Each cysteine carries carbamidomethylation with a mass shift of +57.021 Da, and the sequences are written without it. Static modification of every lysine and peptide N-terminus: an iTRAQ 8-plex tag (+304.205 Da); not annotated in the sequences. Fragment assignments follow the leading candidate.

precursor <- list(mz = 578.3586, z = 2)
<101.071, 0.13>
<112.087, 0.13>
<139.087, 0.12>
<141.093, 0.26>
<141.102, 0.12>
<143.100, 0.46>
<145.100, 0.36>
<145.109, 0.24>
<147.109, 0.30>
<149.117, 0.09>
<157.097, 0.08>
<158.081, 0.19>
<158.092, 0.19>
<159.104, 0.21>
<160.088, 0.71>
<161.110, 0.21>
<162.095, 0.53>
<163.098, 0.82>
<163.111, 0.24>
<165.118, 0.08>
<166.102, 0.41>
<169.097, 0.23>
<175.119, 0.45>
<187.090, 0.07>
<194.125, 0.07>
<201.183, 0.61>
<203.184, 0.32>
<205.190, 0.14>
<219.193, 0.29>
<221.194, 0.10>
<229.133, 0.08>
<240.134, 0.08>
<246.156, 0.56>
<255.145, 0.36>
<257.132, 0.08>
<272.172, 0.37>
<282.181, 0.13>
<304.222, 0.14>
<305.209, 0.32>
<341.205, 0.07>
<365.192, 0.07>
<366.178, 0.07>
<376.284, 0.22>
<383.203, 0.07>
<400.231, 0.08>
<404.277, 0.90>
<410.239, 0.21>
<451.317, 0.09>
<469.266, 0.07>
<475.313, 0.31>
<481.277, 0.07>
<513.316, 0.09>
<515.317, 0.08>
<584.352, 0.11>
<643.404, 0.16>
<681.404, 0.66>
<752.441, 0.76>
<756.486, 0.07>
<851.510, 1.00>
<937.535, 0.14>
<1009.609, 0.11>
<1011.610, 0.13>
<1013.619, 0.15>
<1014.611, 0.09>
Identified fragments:
175.119  y1 +R
272.172  y2 +P
400.231  y3 +Q
513.316  y4 +I
584.352  y5 +A
681.404  y6 +P
341.205  y6^2
752.441  y7 +A
404.277  b1 +V
475.313  b2 +A
643.404  b4 +PA
756.486  b5 +I
158.092  y1-NH3
255.145  y2-NH3
383.203  y3-NH3
376.284  a1
240.134  int(APA)
282.181  int(PAI)
410.239  int(PAIQ)
101.071  Imm-Q
112.087  Imm-R-NH3
Match: VAPAIQPR
Confidence in the match: firm
Mods: only the fixed ones | Calculated monoisotopic mass: 1154.7078 Da | Intensity explained: 35% | Bond coverage: 7 of 7 | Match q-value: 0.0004 | Organism: Microcystis aeruginosa | Precursor neutral mass: 1154.703 Da | Order not fixed by the main ion series: none

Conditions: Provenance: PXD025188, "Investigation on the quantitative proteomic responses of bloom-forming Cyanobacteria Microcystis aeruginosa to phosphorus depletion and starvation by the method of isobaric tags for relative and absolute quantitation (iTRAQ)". The sample was prepared from Microcystis aeruginosa. The sample: strain: FACHB-905; material: cells; medium: BG-11 with varied phosphorus; time: 7 days; mixed conditions: phosphorus 5.4 mg/L (2 replicates), 0.054 mg/L (3 replicates), 0 mg/L (3 replicates); fraction: SCX fraction 5. Protein cleavage by trypsin. How were the spectra acquired? On Q Exactive HF, using HCD.